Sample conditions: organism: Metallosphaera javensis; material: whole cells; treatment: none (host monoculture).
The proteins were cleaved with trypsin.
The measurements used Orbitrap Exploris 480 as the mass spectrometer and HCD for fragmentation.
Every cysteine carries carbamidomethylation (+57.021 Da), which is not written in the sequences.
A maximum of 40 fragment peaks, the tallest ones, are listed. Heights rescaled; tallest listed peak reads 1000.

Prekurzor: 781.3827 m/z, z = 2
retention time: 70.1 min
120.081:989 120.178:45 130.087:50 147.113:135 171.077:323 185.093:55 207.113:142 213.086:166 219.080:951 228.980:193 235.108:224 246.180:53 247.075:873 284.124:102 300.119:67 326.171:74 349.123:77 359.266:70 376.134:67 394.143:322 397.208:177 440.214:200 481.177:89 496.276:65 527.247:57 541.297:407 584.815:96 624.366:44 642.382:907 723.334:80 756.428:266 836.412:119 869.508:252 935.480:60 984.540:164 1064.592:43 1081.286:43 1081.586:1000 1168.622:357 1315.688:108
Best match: DMFSPDLNPGELVK
Estimated confidence: very high
Molecular formula: C69H108N16O23S; Calculated monoisotopic mass: 1560.7494 Da; Matched intensity: 89%; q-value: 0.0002; Neutral mass: 1560.751 Da; Order not fixed by the main ion series: D1-M2, P9-E11
Peaks accounted for: y1 at 147.113, y2 at 246.180, y3 at 359.266, y6 at 642.382, y7 at 756.428, y8 at 869.508, y9 at 984.540, y10 at 1081.586, y10^2 at 541.297, y11 at 1168.622, y11^2 at 584.815, y12 at 1315.688, b2 at 247.075, b3 at 394.143, b4 at 481.177, y1-NH3 at 130.087, y6-H2O at 624.366, b3-H2O at 376.134, a2 at 219.080, internal SP at 185.093, internal FS-CO at 207.113, internal PD at 213.086, internal FS at 235.108, internal PGE at 284.124, internal SPD at 300.119, internal PDL at 326.171, internal PGEL at 397.208, internal PDLN at 440.214, internal PGELV at 496.276, immonium F at 120.081